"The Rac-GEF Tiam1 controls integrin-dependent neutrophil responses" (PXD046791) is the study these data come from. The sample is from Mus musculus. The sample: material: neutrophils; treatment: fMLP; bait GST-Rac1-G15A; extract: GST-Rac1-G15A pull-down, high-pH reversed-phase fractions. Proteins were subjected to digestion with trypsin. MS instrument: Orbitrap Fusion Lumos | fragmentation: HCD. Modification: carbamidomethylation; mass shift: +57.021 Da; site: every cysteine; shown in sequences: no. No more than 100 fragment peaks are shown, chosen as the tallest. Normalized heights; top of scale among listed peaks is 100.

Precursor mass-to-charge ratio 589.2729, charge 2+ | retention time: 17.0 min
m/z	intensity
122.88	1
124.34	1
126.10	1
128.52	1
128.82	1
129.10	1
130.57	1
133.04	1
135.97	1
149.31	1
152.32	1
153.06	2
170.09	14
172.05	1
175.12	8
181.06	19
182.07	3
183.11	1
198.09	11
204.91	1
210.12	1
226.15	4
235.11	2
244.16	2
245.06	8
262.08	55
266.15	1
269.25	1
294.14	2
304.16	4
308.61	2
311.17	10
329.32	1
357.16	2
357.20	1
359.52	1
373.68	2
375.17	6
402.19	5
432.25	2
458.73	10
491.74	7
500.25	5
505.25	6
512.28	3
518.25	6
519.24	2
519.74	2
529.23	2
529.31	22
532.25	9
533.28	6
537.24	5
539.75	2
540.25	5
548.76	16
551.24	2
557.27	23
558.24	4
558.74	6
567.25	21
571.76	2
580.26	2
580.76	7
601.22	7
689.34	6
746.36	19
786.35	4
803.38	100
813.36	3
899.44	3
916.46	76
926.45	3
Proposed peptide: NM(+15.99)LGGCPKER (secure, 99%)
Error: -5.7 ppm | Explained intensity: 70% | Species: Schistosoma japonicum | Observed mass: 1176.531 Da | Specificity: one end was not made by the enzyme | Residues whose order the peaks leave open: none
Peaks accounted for: y1 175.12, y2 304.16, y3 432.25, y4 529.31, y5 689.34, y6 746.36, y6++ 373.68, y7 803.38, y7++ 402.19, y8 916.46, y8++ 458.73, y9++ 532.25, b2 262.08, b3 375.17, y4-NH3 512.28, y7-NH3 786.35, y8-NH3 899.44, y9-CH4SO++ 500.25, b2-CH4SO 198.09, b2-NH3 245.06, b3-CH4SO 311.17, b3-H2O 357.16, parent-CH4SO++ 557.27, parent-H2O++ 580.26, parent-NH3++ 580.76, int(PK) 226.15, imm(C(cam)) 133.04